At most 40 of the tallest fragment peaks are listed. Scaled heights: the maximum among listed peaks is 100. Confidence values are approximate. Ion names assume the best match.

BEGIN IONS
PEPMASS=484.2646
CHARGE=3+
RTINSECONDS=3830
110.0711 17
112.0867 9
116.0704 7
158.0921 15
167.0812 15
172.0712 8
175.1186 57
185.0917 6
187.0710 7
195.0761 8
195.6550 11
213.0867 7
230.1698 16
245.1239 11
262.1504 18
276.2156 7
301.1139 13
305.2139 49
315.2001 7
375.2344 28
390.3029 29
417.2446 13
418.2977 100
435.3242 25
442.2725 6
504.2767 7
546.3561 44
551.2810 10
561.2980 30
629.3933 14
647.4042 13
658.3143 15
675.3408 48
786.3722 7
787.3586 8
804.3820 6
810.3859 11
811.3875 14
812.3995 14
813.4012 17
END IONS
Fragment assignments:
- 112.0867: imm. R-NH3
- 158.0921: y1-NH3+
- 172.0712: int NG
- 175.1186: y1+
- 187.0710: int GE
- 245.1239: y2-NH3+
- 262.1504: y2+
- 301.1139: int ENG
- 305.2139: tag ion
- 375.2344: y3+
- 390.3029: a1+
- 418.2977: b1+
- 504.2767: y4+
- 546.3561: b2+
- 561.2980: y5+
- 629.3933: b3-H2O+
- 647.4042: b3+
- 658.3143: y6-NH3+
- 675.3408: y6+
- 786.3722: y7-H2O+
- 787.3586: y7-NH3+
- 804.3820: y7+
Candidate sequences:
  [TMTpro]-LQTENGELSR: secure
Elemental formula: C54[13C]7H104N16[15N]2O22
Error: -2.0 ppm
Share of listed intensity explained: 72%
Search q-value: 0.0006
Source protein: Myosin-7 (MYH7, P12883)
Protein positions: 1280-1289
Taxon: Homo sapiens
Measured neutral mass: 1449.772 Da
Order not shown by the fragments: none

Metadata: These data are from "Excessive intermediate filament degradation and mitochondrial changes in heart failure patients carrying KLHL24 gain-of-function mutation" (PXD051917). Organism of origin: Homo sapiens. Enzyme used for proteolysis: trypsin. How were the spectra acquired? On Orbitrap Exploris 480, using HCD.